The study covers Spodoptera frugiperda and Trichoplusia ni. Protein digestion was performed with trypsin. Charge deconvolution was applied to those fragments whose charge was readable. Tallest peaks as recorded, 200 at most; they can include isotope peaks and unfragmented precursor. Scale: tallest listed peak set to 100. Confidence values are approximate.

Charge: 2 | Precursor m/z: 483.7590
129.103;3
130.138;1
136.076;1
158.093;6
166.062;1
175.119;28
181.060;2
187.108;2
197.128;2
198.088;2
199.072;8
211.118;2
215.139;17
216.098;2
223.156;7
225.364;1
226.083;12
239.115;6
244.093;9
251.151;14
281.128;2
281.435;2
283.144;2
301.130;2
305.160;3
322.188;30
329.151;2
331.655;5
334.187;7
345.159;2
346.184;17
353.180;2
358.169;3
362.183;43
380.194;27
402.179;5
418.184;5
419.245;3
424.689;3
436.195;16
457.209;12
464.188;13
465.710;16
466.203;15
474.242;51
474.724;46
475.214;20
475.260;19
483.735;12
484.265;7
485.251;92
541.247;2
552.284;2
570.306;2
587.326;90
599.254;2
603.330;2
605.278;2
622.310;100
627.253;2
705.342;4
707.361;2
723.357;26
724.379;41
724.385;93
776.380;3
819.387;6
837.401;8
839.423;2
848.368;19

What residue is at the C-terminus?
Arginine (R).

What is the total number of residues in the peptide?
It has 8 residues.

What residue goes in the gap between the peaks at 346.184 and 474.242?
Gap 128.058: glutamine (Q), residue mass 128.059.

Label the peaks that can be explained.
| m/z | ion |
|---|---|
| 158.093 | y1-NH3 |
| 175.119 | y1 |
| 215.139 | a2 |
| 223.156 | internal LH-CO |
| 251.151 | internal LH |
| 346.184 | y3 |
| 362.183 | b3-H2O |
| 380.194 | b3 |
| 474.242 | y4 |
| 570.306 | y5-NH3 |
| 587.326 | y5 |
| 603.330 | b5-H2O |
| 707.361 | y6-NH3 |
| 724.385 | y6 |

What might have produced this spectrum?
1) ELHLQGNR: 0.99

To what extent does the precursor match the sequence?
The m/z calculates to 483.7594, so the error is -0.9 ppm.

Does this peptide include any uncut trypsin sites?
Zero missed sites.

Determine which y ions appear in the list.
y1, y3, y4, y5 and y6.